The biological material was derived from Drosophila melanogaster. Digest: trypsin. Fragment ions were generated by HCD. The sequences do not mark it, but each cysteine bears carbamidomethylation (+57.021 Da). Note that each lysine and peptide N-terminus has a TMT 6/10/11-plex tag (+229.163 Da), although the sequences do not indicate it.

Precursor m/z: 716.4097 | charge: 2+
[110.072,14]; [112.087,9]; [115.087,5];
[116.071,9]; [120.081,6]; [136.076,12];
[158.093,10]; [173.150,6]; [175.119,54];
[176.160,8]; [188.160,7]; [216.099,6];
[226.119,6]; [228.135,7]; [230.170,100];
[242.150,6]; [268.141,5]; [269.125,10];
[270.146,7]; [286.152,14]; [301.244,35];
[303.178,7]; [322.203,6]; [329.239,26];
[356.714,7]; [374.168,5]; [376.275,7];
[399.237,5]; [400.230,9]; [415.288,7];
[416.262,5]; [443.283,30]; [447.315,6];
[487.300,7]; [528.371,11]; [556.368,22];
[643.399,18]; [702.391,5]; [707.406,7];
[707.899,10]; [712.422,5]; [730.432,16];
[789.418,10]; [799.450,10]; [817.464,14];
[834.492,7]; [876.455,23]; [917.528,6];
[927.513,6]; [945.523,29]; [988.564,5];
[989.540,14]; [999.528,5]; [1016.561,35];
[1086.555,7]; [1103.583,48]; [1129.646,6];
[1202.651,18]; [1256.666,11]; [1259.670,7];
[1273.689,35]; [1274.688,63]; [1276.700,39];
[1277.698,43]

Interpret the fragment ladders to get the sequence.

The precursor sits at m/z 716.4097 with charge 2+, so the neutral mass is 1430.805 Da.

y-ion ladder, read starting at the C-terminus, from H2O plus a proton (19.018):
y1 175.119: +156.101 = R
y2 303.178: +128.059 = Q
y3 416.262: +113.084 = L/I
y4 487.300: +71.038 = A
y6 702.391: +215.091 = a gap (could be N + T, or Q + S, in either order)
y7 789.418: +87.027 = S
y8 876.455: +87.037 = S
y9 989.540: +113.085 = L/I
y10 1103.583: +114.043 = N
Interval from the last y ion to the full peptide (MH+): 328.23 = V with the terminal +229.16

b series read N-terminus first; origin at a proton (1.007):
b1 329.239: +328.232 = V with the terminal +229.16
b2 443.283: +114.044 = N
b3 556.368: +113.085 = L/I
b4 643.399: +87.031 = S
b5 730.432: +87.033 = S
b6 817.464: +87.032 = S
b7 945.523: +128.059 = Q
b8 1016.561: +71.038 = A
b9 1129.646: +113.085 = L/I
The last b ion falls 284.16 short of MH+ minus water, which corresponds to a gap (could be Q + R, in either order)

Matched peptide: VNLSSSQAIQR. Calculated mass: 1430.804 Da. Telling L from I takes more than these masses.

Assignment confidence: 99%
Fragment assignments: R-NH3 immonium (112.087), y1-NH3 (158.093), y1 (175.119), internal SQ (216.099), internal NL (228.135), tag ion (230.170), internal IQ (242.150), y2-NH3 (286.152), a1 (301.244), y2 (303.178), b1 (329.239), internal SSQA (374.168), y3-NH3 (399.237), a2 (415.288), y3 (416.262), b2 (443.283), y4 (487.300), a3 (528.371), b3 (556.368), b4 (643.399), y6 (702.391), precursor-H2O(2+) (707.406), precursor-NH3(2+) (707.899), b5-H2O (712.422), b5 (730.432), y7 (789.418), b6-H2O (799.450), b6 (817.464), y8 (876.455), a7 (917.528), b7-H2O (927.513), b7 (945.523), a8 (988.564), y9 (989.540), b8-NH3 (999.528), b8 (1016.561), y10-NH3 (1086.555), y10 (1103.583), b9 (1129.646)